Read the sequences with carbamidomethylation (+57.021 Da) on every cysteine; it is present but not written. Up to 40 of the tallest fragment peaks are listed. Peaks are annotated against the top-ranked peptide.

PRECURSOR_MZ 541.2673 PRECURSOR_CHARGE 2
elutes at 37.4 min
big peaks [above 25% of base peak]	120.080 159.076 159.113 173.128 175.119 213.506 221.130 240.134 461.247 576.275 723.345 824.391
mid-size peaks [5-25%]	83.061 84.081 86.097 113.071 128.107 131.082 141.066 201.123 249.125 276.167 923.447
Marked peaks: {"y1 +R": 175.119, "y2 +T": 276.167, "y4 +NA": 461.247, "y5 +D": 576.275, "y6 +F": 723.345, "y7 +T": 824.391, "b2 +AS": 159.076, "b2-H2O": 141.066, "b3-H2O": 240.134, "a2": 131.082, "int. VT-CO": 173.128, "int. VT": 201.123, "int. TF-CO": 221.130, "int. TF": 249.125, "imm(F)": 120.080}
Proposed peptide: ASVTFDNATR (confidence 99%)
Modified residues: none | Chemical formula: C45H72N14O17 | Calculated monoisotopic mass: 1080.5200 Da | Mass error: +0.1 ppm | Cleavages seen: 7 of 9 | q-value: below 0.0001 | Order not shown by the fragments: A1-S2, N7-A8

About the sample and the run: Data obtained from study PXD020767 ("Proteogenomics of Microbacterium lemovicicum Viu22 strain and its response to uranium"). Derived from Microbacterium sp. LEw-1055. The proteins had been digested by trypsin. The mass spectrometer used for acquisition was Q Exactive HF.